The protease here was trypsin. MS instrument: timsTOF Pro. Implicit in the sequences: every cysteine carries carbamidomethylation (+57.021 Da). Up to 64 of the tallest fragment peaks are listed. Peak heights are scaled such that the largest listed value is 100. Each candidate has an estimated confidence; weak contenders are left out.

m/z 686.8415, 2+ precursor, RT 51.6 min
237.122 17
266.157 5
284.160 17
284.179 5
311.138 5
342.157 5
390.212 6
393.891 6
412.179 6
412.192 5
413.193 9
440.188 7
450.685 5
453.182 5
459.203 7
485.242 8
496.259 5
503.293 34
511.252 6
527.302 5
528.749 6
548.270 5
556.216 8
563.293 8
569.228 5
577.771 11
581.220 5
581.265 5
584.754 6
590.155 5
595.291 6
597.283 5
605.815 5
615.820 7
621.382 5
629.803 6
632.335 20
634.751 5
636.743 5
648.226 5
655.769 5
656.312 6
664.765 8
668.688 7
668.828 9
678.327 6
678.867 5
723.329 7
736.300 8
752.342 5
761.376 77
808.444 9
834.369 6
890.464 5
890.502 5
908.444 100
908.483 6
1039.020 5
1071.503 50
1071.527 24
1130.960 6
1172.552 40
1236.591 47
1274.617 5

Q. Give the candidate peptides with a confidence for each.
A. VTTYFEELQSR
Probability: 99%

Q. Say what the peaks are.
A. 908.444: y_7, 761.376: y_6, 1071.503: y_8, 1172.552: y_9, 503.293: y_4, 632.335: y_5, 284.160: b_3-H2O, 577.771: y_9-H2O++, 723.329: b_6-H2O, 390.212: y_3, 678.327: precursor-NH3++, 311.138: internal YF

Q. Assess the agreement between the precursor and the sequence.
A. The computed m/z is 686.8408; the error is therefore +1.0 ppm.

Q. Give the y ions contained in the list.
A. y3, y4, y5, y6, y7, y8 and y9.

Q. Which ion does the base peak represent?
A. The peak at m/z 908.444 is y_7: the last 7 residues (FEELQSR), charge 1+.